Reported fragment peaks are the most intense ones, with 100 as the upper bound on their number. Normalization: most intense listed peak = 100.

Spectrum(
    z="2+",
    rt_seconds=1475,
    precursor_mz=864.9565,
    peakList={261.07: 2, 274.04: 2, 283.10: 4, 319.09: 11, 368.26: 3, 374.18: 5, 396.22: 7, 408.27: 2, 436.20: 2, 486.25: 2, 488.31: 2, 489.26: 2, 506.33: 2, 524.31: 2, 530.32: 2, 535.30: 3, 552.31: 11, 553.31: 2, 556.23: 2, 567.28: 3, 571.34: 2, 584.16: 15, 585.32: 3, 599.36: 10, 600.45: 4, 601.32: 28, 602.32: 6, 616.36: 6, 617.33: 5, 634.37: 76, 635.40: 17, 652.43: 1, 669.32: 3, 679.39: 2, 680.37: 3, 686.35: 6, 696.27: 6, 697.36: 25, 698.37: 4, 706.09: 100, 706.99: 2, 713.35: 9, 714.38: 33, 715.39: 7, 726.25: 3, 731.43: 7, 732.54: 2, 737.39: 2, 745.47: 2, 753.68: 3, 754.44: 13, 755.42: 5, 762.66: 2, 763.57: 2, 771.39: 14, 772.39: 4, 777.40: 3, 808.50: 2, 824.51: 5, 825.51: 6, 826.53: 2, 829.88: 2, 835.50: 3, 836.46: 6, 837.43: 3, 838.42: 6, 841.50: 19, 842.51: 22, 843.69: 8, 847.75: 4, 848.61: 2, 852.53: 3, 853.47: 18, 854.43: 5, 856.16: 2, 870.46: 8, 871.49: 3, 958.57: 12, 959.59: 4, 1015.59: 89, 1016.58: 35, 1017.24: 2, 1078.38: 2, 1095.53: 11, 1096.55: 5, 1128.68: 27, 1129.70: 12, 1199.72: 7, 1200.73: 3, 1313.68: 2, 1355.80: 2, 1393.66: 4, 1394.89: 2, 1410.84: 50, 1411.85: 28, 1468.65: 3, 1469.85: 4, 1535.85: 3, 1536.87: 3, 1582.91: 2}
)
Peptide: [Carbamidomethyl]-FNPNAIGVPQPYLNK (more likely than not, 65%)
Measured neutral mass: 1727.898 Da
Matched peaks: 261.07 y2 +NK | 374.18 y3 +L | 634.37 y5 +PY | 958.57 y8 +VPQ | 1015.59 y9 +G | 1128.68 y10 +I | 1199.72 y11 +A | 1410.84 y13 +PN | 706.09 y13^2 | 319.09 b2 +[Carbamidomethyl]-FN | 530.32 b4 +PN | 601.32 b5 +A | 714.38 b6 +I | 771.39 b7 +G | 870.46 b8 +V | 1095.53 b10 +PQ | 1355.80 b12 +PY | 1468.65 b13 +L | 1582.91 b14 +N | 616.36 y5-H2O | 745.47 y6-NH3 | 841.50 y7-H2O | 584.16 b5-NH3 | 697.36 b6-NH3 | 754.44 b7-NH3 | 852.53 b8-H2O | 853.47 b8-NH3 | 686.35 a6 | 842.51 y7-NH3 or a8 | 856.16 p-H2O^2 | 585.32 b5-NH3 isotope | 602.32 b5 isotope | 635.40 y5 isotope | 698.37 b6-NH3 isotope | 715.39 b6 isotope | 755.42 b7-NH3 isotope | 772.39 b7 isotope | 854.43 b8-NH3 isotope | 871.49 b8 isotope | 959.59 y8 isotope | 1016.58 y9 isotope | 1096.55 b10 isotope | 1129.70 y10 isotope | 1200.73 y11 isotope | 1411.85 y13 isotope

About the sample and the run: organism=Homo sapiens. Sample conditions: material: nucleus pulposus tissue; extract: total protein (RIPA and 2% SDS), SDS-PAGE pre-fractionated. For digestion, trypsin was used. Fragmentation by CID; spectra measured on LTQ Orbitrap Velos. Fragment masses are of low resolution, good to about 0.5 m/z.